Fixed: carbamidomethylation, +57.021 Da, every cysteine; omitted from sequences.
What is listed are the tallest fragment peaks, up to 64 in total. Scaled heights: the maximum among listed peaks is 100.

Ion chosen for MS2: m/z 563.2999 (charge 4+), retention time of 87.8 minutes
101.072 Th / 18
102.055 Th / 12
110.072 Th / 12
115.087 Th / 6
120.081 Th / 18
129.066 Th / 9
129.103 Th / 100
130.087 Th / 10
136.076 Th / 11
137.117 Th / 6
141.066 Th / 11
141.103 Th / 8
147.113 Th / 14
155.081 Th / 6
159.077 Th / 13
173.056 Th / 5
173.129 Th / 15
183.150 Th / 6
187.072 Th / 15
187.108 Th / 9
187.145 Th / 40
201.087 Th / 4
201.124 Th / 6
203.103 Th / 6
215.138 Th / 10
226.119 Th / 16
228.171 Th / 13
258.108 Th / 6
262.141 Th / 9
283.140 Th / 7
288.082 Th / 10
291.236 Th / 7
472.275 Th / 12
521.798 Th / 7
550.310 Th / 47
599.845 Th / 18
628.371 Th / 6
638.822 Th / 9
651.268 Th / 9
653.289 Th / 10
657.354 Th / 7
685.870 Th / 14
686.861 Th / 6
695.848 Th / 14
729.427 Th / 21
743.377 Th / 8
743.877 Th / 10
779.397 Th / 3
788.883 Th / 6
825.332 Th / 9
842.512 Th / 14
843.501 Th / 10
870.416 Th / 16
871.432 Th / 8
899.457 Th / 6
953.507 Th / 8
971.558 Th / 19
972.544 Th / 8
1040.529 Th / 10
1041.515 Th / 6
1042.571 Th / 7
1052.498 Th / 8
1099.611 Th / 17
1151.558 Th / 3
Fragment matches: Q immonium 101.072, E immonium 102.055, y1-18 129.103, y1-17 130.087, y1 147.113, b2 228.171, internal-GAE 258.108, y2 262.141, internal-PQG 283.140, internal-DGD 288.082, y4 472.275, y9(2+) 521.798, y10(2+) 550.310, y11(2+) 599.845, y5 628.371, y12(2+) 657.354, y13(2+) 685.870, y6 729.427, y14(2+) 743.377, y14(2+) 13C 743.877, y7 842.512, y18(2+) 899.457, y8 971.558, y9 1042.571, b11 1052.498, y10 1099.611, b12 1151.558
Proposed peptide: VKPQGPSADGDVGAELTRPLDK, 0.99
Formula: C96H160N28O34
Calculated mass: 2249.1652 Da
Intensity explained: 53%
Cleavages seen: 15 of 21
Source protein: ATP-dependent RNA helicase SUPV3L1, mitochondrial (SUPV3L1, Q8IYB8)
Location: 69-90

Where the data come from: Biological source: Homo sapiens. Experimental condition: material: cultured cells; method: SILAC triplex (light, medium, heavy), Q Exactive HCD DDA; mixed cell types: embryonic stem cells, embryonic stem cell-derived MSC, bone marrow-derived MSC; extract: chromatin-bound protein fraction; fraction: 2. The experiment used HCD for fragmentation.